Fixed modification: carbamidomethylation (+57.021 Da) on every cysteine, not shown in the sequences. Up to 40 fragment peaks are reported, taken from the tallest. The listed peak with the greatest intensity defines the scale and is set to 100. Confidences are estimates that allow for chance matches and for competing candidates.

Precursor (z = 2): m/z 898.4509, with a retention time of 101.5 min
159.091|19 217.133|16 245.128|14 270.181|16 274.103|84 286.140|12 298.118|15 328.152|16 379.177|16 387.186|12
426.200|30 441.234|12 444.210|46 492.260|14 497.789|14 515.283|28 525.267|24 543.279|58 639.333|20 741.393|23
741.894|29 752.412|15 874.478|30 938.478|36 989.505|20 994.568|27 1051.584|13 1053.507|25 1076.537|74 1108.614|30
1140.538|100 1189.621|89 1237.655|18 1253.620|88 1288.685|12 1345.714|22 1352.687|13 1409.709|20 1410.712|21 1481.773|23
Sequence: TGDLGVISDGELFIM(+15.99)GR
Est. probability: 99%
Chemical formula: C77H126N20O27S; Error: +2.8 ppm; Intensity explained: 78%; Bond coverage: 11 of 16; Protein: Long-chain-fatty-acid--AMP ligase FadD26 (fadD26, P9WQ43); Observed mass: 1794.887 Da; Residues the ladder does not order: T1-D3, G10-E11, M15-R17
Ions assigned:
159.091|19 [?] 217.133|16 [?] 245.128|14 [?] 270.181|16 [int(LGV)] 274.103|84 [b(3)] 286.140|12 [int(GDL)] 298.118|15 [?] 328.152|16 [?] 379.177|16 [y(3)] 387.186|12 [b(4)]
426.200|30 [b(5)-H2O] 441.234|12 [?] 444.210|46 [b(5)] 492.260|14 [y(4)] 497.789|14 [?] 515.283|28 [a(6)] 525.267|24 [b(6)-H2O] 543.279|58 [b(6)] 639.333|20 [y(5)] 741.393|23 [?]
741.894|29 [?] 752.412|15 [y(6)] 874.478|30 [y(8)-CH4SO] 938.478|36 [y(8)] 989.505|20 [y(9)-CH4SO] 994.568|27 [?] 1051.584|13 [?] 1053.507|25 [y(9)] 1076.537|74 [y(10)-CH4SO] 1108.614|30 [?]
1140.538|100 [y(10)] 1189.621|89 [y(11)-CH4SO] 1237.655|18 [?] 1253.620|88 [y(11)] 1288.685|12 [y(12)-CH4SO] 1345.714|22 [y(13)-CH4SO] 1352.687|13 [y(12)] 1409.709|20 [y(13)] 1410.712|21 [y(13) iso1] 1481.773|23 [?]
Likely interfering peptide: WQPFEGGPPEVAAALAR/2 at m/z 898.46, with 994.568 (y(10)), 1051.584 (y(11)), 1108.614 (y(12)), 1237.655 (y(13)), 1481.773 (y(15))

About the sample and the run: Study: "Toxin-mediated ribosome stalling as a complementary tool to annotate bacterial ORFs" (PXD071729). Species of origin: Mycobacterium tuberculosis H37Rv. Protease used: trypsin. The mass spectrometer was Orbitrap Eclipse.